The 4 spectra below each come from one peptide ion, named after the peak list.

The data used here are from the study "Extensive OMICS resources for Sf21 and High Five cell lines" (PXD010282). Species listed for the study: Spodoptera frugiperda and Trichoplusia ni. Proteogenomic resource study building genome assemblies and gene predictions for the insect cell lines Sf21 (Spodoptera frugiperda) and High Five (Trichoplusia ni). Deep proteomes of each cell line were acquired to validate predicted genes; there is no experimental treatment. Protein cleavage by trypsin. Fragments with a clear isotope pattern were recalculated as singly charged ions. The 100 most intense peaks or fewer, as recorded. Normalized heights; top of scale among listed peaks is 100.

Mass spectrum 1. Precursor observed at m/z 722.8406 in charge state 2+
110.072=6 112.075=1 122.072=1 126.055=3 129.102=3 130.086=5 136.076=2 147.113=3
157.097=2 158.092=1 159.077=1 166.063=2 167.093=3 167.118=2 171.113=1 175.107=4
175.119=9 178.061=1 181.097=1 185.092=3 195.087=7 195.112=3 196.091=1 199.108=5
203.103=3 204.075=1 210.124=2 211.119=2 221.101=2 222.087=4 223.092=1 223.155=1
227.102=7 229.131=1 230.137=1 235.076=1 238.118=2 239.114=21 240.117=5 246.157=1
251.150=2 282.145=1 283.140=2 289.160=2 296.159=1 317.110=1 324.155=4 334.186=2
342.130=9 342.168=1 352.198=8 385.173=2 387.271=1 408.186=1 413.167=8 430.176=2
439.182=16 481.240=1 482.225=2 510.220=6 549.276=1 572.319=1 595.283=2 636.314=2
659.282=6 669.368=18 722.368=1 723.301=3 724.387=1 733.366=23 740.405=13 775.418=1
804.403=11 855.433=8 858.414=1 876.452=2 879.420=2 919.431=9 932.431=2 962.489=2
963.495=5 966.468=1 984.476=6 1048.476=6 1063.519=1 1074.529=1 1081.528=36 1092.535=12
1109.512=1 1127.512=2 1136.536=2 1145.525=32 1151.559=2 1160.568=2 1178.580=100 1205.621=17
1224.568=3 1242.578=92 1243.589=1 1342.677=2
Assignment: TTPPEDAPSGM(ox)VAR [99%]
Theoretical neutral mass: 1443.6664 Da
Precursor error: +0.2 ppm
Matched peaks: {"175.119": "y1", "246.157": "y2", "549.276": "y5", "636.314": "y6", "733.366": "y7", "804.403": "y8", "919.431": "y9", "1048.476": "y10", "1145.525": "y11", "1242.578": "y12", "203.103": "b2", "158.092": "y1-NH3", "229.131": "y2-NH3", "572.319": "y6-CH4SO", "669.368": "y7-CH4SO", "740.405": "y8-CH4SO", "855.433": "y9-CH4SO", "984.476": "y10-CH4SO", "1081.528": "y11-CH4SO", "1127.512": "y11-H2O", "1178.580": "y12-CH4SO", "1224.568": "y12-H2O", "185.092": "b2-H2O", "282.145": "b3-H2O", "175.107": "a2", "296.159": "internal TPP", "324.155": "internal PPE", "342.130": "internal PED", "413.167": "internal PEDA", "439.182": "internal PPED", "510.220": "internal PPEDA", "1243.589": "y12 isotope"}

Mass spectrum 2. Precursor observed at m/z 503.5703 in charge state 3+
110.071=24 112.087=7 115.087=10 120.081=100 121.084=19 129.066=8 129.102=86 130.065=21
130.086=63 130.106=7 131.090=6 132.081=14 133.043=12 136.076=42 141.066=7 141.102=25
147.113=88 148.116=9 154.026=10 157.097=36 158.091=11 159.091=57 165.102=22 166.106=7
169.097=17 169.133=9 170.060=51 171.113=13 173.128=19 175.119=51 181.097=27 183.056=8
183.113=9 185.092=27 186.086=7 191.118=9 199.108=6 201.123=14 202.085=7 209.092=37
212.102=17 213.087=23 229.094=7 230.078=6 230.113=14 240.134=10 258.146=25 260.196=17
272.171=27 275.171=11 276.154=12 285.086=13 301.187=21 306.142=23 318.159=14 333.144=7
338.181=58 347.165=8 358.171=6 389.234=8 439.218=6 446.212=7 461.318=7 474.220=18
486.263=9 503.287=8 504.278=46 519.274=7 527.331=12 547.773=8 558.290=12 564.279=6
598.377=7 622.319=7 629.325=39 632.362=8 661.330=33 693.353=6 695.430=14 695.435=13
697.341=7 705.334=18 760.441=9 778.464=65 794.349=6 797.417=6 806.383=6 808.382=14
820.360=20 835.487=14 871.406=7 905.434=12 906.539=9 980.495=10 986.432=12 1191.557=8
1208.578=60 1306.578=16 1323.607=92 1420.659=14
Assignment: SPDNNYRPPEYR at M+1 [99%]
Theoretical neutral mass: 1506.6852 Da
Matched peaks: {"175.119": "y1", "338.181": "y2", "564.279": "y4", "661.330": "y5", "980.495": "y7", "547.773": "y8++", "1208.578": "y9", "1323.607": "y10", "1420.659": "y11", "185.092": "b2", "158.091": "y1-NH3", "1191.557": "y9-NH3", "1306.578": "y10-NH3", "157.097": "a2", "112.087": "imm. R-NH3", "136.076": "imm. Y"}

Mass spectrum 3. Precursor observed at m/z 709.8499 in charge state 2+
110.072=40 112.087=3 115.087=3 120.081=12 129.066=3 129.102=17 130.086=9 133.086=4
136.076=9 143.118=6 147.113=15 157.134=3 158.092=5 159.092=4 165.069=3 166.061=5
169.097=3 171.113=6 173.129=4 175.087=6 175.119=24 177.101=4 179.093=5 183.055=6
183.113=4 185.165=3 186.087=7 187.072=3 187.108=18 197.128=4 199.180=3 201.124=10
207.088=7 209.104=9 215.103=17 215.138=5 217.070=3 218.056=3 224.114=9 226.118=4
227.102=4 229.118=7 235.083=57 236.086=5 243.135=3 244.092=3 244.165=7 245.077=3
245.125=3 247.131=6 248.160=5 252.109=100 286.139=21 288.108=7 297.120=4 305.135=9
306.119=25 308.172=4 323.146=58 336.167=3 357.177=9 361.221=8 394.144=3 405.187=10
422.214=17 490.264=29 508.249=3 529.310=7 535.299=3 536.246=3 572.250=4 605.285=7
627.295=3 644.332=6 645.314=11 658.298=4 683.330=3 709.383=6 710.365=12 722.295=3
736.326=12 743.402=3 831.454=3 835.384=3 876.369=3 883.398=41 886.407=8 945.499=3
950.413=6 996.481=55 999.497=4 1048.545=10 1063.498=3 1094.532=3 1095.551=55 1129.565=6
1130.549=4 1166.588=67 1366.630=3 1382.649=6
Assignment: NHAVIFMDEVSR at M+1 [99%]
Theoretical neutral mass: 1416.6820 Da
Matched peaks: {"175.119": "y1", "361.221": "y3", "490.264": "y4", "605.285": "y5", "736.326": "y6", "883.398": "y7", "996.481": "y8", "1095.551": "y9", "1166.588": "y10", "252.109": "b2", "323.146": "b3", "422.214": "b4", "535.299": "b5", "158.092": "y1-NH3", "245.125": "y2-NH3", "235.083": "b2-NH3", "305.135": "b3-H2O", "306.119": "b3-NH3", "405.187": "b4-NH3", "224.114": "a2", "143.118": "internal AV-CO", "169.097": "internal VS-H2O", "171.113": "internal AV", "187.108": "internal VS", "201.124": "internal EV-CO", "209.104": "internal HA", "229.118": "internal EV", "245.077": "internal DE", "308.172": "internal HAV", "394.144": "internal FMD", "110.072": "imm. H", "112.087": "imm. R-NH3", "120.081": "imm. F", "236.086": "b2-NH3 isotope"}

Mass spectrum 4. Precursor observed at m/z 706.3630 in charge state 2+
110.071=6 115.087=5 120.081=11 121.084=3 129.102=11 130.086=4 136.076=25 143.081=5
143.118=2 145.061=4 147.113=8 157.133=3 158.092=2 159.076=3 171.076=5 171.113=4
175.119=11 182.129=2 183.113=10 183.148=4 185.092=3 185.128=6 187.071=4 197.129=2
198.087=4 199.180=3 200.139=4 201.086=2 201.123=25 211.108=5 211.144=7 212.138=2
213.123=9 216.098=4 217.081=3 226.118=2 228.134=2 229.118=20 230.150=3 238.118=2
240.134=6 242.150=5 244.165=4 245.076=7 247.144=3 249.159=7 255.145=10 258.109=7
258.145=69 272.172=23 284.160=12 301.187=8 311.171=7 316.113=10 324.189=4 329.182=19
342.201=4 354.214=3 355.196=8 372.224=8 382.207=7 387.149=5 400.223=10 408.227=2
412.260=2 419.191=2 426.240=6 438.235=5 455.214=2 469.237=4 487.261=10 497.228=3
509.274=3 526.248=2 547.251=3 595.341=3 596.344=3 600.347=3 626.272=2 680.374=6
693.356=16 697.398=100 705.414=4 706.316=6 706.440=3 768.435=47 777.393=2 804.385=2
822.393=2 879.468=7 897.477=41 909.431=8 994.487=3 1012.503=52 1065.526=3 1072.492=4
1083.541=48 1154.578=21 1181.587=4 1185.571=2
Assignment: SGLAADEAPLSQPR [99%]
Theoretical neutral mass: 1410.7103 Da
Precursor error: +0.8 ppm
Protein's organism: Spodoptera frugiperda
Matched peaks: {"175.119": "y1", "272.172": "y2", "487.261": "y4", "600.347": "y5", "697.398": "y6", "768.435": "y7", "897.477": "y8", "1083.541": "y10", "1154.578": "y11", "145.061": "b2", "258.145": "b3", "329.182": "b4", "400.223": "b5", "158.092": "y1-NH3", "255.145": "y2-NH3", "680.374": "y6-NH3", "879.468": "y8-H2O", "1065.526": "y10-H2O", "240.134": "b3-H2O", "311.171": "b4-H2O", "382.207": "b5-H2O", "626.272": "b7-H2O", "994.487": "b11-H2O", "230.150": "a3", "301.187": "a4", "372.224": "a5", "115.087": "internal AA-CO", "143.081": "internal AA", "143.118": "internal GL-CO", "157.133": "internal LA-CO", "159.076": "internal AD-CO", "171.113": "internal GL", "183.113": "internal LS-H2O", "183.148": "internal PL-CO", "185.128": "internal LA", "187.071": "internal AD", "198.087": "internal SQ-H2O", "201.086": "internal EA", "201.123": "internal LS", "211.144": "internal PL", "216.098": "internal SQ", "217.081": "internal DE-CO", "226.118": "internal QP", "242.150": "internal GLA", "245.076": "internal DE", "258.109": "internal AAD", "316.113": "internal ADE", "387.149": "internal AADE"}